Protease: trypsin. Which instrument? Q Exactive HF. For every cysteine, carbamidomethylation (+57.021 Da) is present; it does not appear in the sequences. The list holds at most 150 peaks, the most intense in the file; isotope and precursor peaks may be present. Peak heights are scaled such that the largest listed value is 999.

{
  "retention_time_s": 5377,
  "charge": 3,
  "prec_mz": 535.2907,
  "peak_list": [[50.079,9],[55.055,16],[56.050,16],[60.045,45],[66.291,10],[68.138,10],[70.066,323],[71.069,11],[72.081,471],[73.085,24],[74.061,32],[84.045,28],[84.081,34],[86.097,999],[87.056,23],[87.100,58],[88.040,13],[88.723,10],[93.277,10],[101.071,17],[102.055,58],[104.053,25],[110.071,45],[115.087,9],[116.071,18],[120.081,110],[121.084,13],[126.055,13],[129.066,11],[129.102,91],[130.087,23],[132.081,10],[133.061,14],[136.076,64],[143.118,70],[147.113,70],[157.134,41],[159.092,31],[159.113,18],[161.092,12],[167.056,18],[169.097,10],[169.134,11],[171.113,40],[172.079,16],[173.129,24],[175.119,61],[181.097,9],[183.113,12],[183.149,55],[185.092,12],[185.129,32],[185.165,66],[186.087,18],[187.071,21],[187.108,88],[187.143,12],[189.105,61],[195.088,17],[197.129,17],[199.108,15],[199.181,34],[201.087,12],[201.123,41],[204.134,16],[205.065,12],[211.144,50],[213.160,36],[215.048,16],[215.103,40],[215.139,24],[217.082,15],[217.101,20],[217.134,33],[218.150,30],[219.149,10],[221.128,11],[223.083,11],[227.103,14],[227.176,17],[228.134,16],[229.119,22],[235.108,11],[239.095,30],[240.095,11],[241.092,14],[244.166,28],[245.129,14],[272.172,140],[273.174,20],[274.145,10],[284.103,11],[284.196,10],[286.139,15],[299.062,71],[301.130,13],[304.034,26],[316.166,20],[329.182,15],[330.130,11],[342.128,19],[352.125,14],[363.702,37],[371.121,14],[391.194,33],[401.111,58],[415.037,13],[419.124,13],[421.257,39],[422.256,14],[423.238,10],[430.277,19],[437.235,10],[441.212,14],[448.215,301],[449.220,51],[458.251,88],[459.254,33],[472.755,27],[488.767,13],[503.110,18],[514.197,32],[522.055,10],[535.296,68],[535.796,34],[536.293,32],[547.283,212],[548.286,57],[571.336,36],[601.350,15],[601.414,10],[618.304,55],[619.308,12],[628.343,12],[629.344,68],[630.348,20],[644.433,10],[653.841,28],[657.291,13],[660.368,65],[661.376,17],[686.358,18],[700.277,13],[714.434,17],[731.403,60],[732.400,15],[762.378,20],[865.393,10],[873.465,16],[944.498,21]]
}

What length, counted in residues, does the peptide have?
Its length is 14 residues.

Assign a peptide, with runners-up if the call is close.
1. VREMLPFAIVGSER	0.99

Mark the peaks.
175.119 y1
391.194 y3
448.215 y4
547.283 y5
274.145 y5^2
660.368 y6
731.403 y7
629.344 b5
363.702 b6^2
873.465 b7
437.235 b7^2
944.498 b8
472.755 b8^2
120.081 b2-NH3^2
601.350 a5
535.296 p^3
157.134 int. AI-CO
183.149 int. LP-CO
185.129 int. AI
185.165 int. IV-CO
211.144 int. LP
213.160 int. IV
217.082 int. SE
217.134 int. PF-CO
245.129 int. PF
284.196 int. AIV
316.166 int. PFA
60.045 imm S
70.066 imm P
72.081 imm V
84.045 imm E-H2O
86.097 imm L/I
102.055 imm E
104.053 imm M
71.069 imm P M+1
73.085 imm V M+1
87.100 imm L/I M+1
449.220 y4 M+1
548.286 y5 M+1
630.348 b5 M+1
661.376 y6 M+1
732.400 y7 M+1